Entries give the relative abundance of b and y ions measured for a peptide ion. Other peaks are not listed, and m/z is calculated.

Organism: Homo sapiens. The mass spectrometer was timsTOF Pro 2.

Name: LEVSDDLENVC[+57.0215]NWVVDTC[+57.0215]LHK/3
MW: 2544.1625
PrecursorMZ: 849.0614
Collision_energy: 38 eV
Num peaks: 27
243.134 27 b2
284.172 28 y2
342.202 34 b3
429.234 28 b4
486.253 72 y8^2
544.261 30 b5
557.286 55 y4
579.292 49 y9^2
658.334 42 y5
659.288 49 b6
716.329 77 y11^2
772.372 45 b7
773.361 27 y6
822.885 34 y13^2
872.429 46 y7
887.406 36 y14^2
901.415 33 b8
971.498 55 y8
1001.461 29 y16^2
1015.458 28 b9
1058.975 37 y17^2
1102.491 56 y18^2
1152.025 100 y19^2
1157.577 22 y9
1216.547 38 y20^2
1271.620 20 y10
1574.679 3 b13

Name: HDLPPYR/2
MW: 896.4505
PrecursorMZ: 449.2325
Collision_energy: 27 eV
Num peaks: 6
338.182 100 y2
366.177 39 b3
463.230 97 b4
532.288 50 y4
645.372 45 y5
760.399 26 y6

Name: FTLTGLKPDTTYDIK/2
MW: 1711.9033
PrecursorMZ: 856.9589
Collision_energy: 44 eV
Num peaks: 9
249.123 100 b2
260.197 92 y2
362.207 84 b3
520.277 41 b5
538.287 76 y4
740.383 50 y6
952.462 52 y8
1080.557 64 y9
1453.721 37 b13

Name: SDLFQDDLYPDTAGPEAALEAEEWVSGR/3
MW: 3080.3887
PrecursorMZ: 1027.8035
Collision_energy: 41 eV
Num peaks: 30
232.140 54 y2
316.150 73 b3
319.172 72 y3
418.241 61 y4
463.219 52 b4
588.288 89 y10^2
591.277 28 b5
604.320 68 y5
706.304 21 b6
733.363 59 y6
772.373 69 y14^2
800.884 65 y15^2
821.331 48 b7
836.402 91 y16^2
862.405 38 y7
886.926 57 y17^2
933.442 55 y8
934.415 85 b8
992.966 100 y19^2
1062.485 49 y9
1074.498 49 y20^2
1097.479 44 b9
1131.040 25 y21^2
1175.569 96 y10
1194.531 56 b10
1246.067 45 y23^2
1246.606 61 y11
1317.643 22 y12
1440.172 63 y26^2
1481.643 55 b13

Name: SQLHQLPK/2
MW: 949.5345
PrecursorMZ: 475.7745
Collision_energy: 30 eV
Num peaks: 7
357.250 27 y3
466.241 51 b4
485.308 100 y4
594.299 26 b5
622.367 30 y5
707.383 46 b6
735.451 95 y6

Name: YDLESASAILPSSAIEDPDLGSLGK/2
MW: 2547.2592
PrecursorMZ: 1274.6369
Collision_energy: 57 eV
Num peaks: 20
392.182 53 b3
404.250 34 y4
461.272 62 y5
521.224 62 b4
574.356 100 y6
608.256 94 b5
679.293 95 b6
689.383 14 y7
766.325 65 b7
786.436 73 y8
837.362 62 b8
901.463 43 y9
950.447 66 b9
1030.505 61 y10
1063.531 38 b10
1214.626 37 y12
1301.658 63 y13
1388.690 50 y14
1485.743 29 y15
1598.827 37 y16

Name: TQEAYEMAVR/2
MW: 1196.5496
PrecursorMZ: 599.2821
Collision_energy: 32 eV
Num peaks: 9
345.224 60 y3
359.156 44 b3
430.193 52 b4
476.265 36 y4
605.308 69 y5
768.371 100 y6
839.408 46 y7
968.451 45 y8
1096.509 10 y9

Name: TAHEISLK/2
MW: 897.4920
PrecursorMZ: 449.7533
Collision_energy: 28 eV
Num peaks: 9
310.151 74 b3
439.194 93 b4
460.313 100 y4
552.278 53 b5
589.356 69 y5
639.310 91 b6
726.414 86 y6
752.394 55 b7
797.452 78 y7

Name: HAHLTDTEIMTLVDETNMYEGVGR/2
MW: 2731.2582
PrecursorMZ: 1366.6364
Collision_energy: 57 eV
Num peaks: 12
388.230 96 y4
459.246 59 b4
675.321 100 b6
776.369 86 b7
905.411 60 b8
925.420 68 y8
1018.495 94 b9
1155.510 59 y10
1270.537 96 y11
1363.667 59 b12
1462.736 42 b13
1482.689 46 y13

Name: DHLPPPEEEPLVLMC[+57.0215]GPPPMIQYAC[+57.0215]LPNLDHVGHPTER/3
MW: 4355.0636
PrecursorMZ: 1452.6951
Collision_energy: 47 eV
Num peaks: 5
366.177 82 b3
502.262 63 y4
560.283 49 b5
639.321 42 y5
932.470 100 y8

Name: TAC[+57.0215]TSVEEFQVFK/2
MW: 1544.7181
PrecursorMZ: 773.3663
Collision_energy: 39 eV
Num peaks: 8
434.170 100 b4
620.271 7 b6
668.377 65 y5
797.419 80 y6
926.462 24 y7
1025.530 58 y8
1112.562 49 y9
1213.610 75 y10

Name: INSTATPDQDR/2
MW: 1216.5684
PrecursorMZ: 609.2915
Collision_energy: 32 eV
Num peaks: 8
315.166 94 b3
418.204 81 y3
533.231 80 y4
630.284 78 y5
731.332 92 y6
802.369 100 y7
990.449 95 y9
1104.492 46 y10

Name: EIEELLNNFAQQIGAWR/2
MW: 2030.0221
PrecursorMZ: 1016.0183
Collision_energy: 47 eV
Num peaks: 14
361.198 100 y2
372.177 90 b3
432.235 94 y3
489.257 65 y4
501.219 51 b4
602.341 64 y5
614.303 76 b5
727.387 83 b6
730.399 72 y6
858.458 46 y7
929.495 57 y8
1076.564 54 y9
1102.542 84 b9
1304.649 71 y11